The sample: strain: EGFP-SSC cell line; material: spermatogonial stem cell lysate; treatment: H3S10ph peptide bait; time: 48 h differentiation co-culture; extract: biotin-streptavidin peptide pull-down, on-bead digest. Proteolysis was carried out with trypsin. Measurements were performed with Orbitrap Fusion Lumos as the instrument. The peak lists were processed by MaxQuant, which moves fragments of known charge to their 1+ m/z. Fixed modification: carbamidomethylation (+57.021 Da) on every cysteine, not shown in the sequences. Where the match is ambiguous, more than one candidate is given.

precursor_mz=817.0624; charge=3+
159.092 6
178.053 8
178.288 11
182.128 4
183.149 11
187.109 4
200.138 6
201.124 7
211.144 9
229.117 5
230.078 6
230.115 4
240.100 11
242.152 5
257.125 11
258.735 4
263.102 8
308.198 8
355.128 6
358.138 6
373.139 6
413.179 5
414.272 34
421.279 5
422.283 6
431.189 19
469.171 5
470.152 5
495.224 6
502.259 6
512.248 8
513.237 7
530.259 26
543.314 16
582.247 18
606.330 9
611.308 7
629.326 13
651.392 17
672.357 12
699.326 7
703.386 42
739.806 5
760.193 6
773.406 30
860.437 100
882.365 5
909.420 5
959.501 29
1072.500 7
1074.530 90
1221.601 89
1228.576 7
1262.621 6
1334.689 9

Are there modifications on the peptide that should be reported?
The answer is no.

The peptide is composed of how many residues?
22 residues.

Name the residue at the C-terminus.
K, that is, lysine.

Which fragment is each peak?
414.272 y4; 543.314 y5 +E; 672.357 y6 +E; 773.406 y7 +T; 860.437 y8 +S; 959.501 y9 +V; 1074.530 y10 +D; 1221.601 y11 +F; 611.308 y11++; 1334.689 y12 +L; 431.189 b4; 530.259 b5 +V; 629.326 b6 +V; 1228.576 b11; 413.179 b4-H2O; 512.248 b5-H2O; 502.259 a5; 183.149 int PI-CO; 187.109 int VS; 201.124 int VE-CO; 211.144 int PI; 229.117 int VE; 230.078 int DN; 257.125 int QQ; 263.102 int FD; 358.138 int QDN

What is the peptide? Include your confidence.
SSQQVVEQDNLFDVSTEEGPIK - 99%

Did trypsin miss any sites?
There are none.

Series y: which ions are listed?
y4, y5, y6, y7, y8, y9, y10, y11 and y12.